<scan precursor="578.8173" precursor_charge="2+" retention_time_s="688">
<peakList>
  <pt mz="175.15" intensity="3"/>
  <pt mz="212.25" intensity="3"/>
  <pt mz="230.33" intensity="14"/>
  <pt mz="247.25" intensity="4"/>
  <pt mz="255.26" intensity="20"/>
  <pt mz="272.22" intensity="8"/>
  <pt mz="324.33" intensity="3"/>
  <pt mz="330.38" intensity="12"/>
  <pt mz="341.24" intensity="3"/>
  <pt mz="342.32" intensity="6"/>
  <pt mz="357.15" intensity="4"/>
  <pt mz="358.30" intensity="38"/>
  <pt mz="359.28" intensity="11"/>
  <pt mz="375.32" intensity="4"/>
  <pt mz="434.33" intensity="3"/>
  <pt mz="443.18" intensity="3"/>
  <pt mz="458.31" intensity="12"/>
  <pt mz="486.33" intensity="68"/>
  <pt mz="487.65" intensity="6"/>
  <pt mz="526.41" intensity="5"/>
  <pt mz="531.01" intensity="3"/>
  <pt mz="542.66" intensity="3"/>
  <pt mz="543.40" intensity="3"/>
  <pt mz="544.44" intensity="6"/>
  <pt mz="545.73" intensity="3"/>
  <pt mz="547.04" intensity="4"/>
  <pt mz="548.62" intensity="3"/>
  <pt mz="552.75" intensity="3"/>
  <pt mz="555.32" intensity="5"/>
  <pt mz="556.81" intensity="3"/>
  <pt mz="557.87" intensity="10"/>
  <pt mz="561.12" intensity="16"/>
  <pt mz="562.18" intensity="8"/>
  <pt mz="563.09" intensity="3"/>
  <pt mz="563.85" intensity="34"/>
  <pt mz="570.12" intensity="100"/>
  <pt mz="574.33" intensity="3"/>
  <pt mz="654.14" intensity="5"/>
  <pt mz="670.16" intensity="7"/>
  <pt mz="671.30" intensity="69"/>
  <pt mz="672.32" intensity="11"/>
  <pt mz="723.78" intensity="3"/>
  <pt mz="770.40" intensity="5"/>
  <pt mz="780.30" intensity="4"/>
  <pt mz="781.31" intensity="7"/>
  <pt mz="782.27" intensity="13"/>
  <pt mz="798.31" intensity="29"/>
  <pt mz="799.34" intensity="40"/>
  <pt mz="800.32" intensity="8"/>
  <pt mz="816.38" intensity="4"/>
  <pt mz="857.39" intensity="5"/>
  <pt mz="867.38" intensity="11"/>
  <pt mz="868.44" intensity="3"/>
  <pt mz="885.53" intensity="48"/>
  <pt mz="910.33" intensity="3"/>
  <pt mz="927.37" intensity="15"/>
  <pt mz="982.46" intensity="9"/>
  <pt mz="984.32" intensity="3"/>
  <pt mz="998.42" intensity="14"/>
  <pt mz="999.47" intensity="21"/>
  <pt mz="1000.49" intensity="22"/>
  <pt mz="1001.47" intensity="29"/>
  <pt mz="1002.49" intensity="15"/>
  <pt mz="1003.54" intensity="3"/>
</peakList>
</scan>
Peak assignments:
ion	m/z
y1+	175.15
y2-NH3+	255.26
y2+	272.22
a1+	330.38
y3-H2O+	341.24
b1+	358.30
a2+	458.31
b2+	486.33
a3+	555.32
prec-H2O++	570.12
y5+	574.33
y6+	671.30
y6+ isotope	672.32
a5+	770.40
b5-H2O+	780.30
y7-NH3+	782.27
b5+	798.31
y7+	799.34
y7+ isotope	800.32
b6-H2O+	867.38
b6+	885.53
b7+	982.46
Interpretation: (tmt)-QQPSQSPR
Certainty: secure
Molecular formula: C45[13C]4H82N15[15N]O16
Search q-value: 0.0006
Protein match: Zinc phosphodiesterase ELAC protein 2 (Elac2, Q80Y81)
Position in protein: 186-193
Taxon: Mus musculus
Neutral mass: 1155.620 Da
Order not shown by the fragments: S4-Q5

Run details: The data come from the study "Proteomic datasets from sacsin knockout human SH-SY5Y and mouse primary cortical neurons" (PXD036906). The sample was obtained from Mus musculus. Digestion of the proteins employed trypsin. Note that fragmentation was by CID. Low-resolution MS/MS; allow 0.5 m/z on fragment masses.